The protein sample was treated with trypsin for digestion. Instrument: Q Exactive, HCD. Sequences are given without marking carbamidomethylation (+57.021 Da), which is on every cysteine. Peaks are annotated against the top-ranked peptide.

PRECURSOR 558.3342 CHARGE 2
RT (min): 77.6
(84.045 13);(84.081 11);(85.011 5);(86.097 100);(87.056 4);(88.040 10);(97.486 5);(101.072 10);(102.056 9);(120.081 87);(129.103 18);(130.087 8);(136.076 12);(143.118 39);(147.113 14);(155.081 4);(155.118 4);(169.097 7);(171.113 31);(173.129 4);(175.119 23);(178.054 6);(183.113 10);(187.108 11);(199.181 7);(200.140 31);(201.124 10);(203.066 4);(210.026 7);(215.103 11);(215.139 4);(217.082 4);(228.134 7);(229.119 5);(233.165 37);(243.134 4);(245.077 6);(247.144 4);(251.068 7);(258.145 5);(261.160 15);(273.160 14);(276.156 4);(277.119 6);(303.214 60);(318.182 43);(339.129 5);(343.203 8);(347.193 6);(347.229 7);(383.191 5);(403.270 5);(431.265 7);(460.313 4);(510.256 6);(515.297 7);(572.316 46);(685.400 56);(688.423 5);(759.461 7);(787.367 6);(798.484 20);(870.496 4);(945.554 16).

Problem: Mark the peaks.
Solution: 84.08 = imm. K-NH3, 86.10 = imm. L/I, 88.04 = imm. D, 120.08 = imm. F, 143.12 = a_2, 155.08 = internal GP, 171.11 = b_2, 175.12 = y_1, 233.17 = internal FI-CO, 247.14 = internal VF, 261.16 = internal FI, 303.21 = y_2, 318.18 = b_3, 343.20 = y_6 2+, 383.19 = internal IGPD, 403.27 = a_4, 431.27 = b_4, 515.30 = y_4, 572.32 = y_5, 685.40 = y_6, 798.48 = y_7, 945.55 = y_8

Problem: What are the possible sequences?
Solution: AVFIIGPDKR
Certainty: 99%